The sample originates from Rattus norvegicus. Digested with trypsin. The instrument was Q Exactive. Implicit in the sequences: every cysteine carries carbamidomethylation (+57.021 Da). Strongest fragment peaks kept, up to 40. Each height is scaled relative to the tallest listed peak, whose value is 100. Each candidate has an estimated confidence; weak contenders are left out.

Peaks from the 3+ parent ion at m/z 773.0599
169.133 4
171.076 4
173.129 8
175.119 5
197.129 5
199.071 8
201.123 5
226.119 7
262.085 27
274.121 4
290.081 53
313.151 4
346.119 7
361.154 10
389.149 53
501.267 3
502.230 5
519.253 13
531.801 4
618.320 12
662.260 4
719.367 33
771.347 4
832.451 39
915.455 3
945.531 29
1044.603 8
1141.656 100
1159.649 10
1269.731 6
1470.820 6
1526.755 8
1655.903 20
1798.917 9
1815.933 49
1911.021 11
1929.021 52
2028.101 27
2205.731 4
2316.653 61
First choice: CEVLCGQSNKPVILTVEQSR
Estimated confidence: 0.99
Runners-up: nothing close
Molecular formula: C96H165N29O33S2
Error: +0.5 ppm
Protein's organism: Rattus norvegicus
Precursor neutral mass: 2316.158 Da
Stretches of unproven order: C1-E2, G6-Q7, S8-K10, E17-S19
Explained peaks: int(PV-CO) 169.13, int(TV-CO) 173.13, y1 175.12, int(PV) 197.13, int(TV) 201.12, a2 262.09, int(LC) 274.12, b2 290.08, int(CGQ) 346.12, a3 361.15, b3 389.15, b4 502.23, y4 519.25, y5 618.32, b5 662.26, y6 719.37, y7 832.45, y8 945.53, y9 1044.60, y10 1141.66, y13 1470.82, y15 1655.90, b16 1798.92, y16 1815.93, y17-H2O 1911.02, y17 1929.02, y18 2028.10